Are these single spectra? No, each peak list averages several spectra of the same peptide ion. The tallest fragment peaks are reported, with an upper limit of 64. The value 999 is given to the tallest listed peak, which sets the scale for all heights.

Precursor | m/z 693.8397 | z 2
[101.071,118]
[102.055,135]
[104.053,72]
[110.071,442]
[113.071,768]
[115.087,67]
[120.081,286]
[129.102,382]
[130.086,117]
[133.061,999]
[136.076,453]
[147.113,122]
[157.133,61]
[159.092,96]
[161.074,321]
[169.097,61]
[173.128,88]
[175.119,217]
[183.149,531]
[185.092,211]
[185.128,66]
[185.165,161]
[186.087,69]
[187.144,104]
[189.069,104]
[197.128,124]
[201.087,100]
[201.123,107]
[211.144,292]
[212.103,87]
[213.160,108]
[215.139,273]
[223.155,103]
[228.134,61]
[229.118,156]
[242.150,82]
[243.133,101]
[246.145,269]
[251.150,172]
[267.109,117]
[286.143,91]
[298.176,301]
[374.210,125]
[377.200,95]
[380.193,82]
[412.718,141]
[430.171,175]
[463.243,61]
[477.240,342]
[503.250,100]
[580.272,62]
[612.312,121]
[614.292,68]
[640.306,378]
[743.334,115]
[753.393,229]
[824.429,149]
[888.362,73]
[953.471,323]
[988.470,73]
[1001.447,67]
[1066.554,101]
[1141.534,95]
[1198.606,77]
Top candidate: GMPLYEHIAELN
Match probability: 0.90
Mods: none | Elemental formula: C62H95N15O19S | Monoisotopic mass: 1385.6649 Da | Intensity explained: 37% | Cleavages seen: 4 of 11 | Source protein: Enolase (eno, P0A6P9) | Order not fixed by the main ion series: G1-M2, P3-L4, Y5-E10
Annotated peaks:
| m/z | ion |
|---|---|
| 133.061 | y1 |
| 246.145 | y2 |
| 988.470 | y8 |
| 1198.606 | y10 |
| 189.069 | b2 |
| 1141.534 | b10 |
| 228.134 | y2-H2O |
| 229.118 | y2-NH3 |
| 161.074 | a2 |
| 374.210 | int PLY |
| 380.193 | int EHI |
| 430.171 | int YEH |
| 503.250 | int PLYE |
| 640.306 | int PLYEH |
| 753.393 | int PLYEHI |
| 102.055 | immonium E |
| 104.053 | immonium M |
| 110.071 | immonium H |
| 136.076 | immonium Y |

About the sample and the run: This one is from Escherichia coli. Ions fragmented via HCD.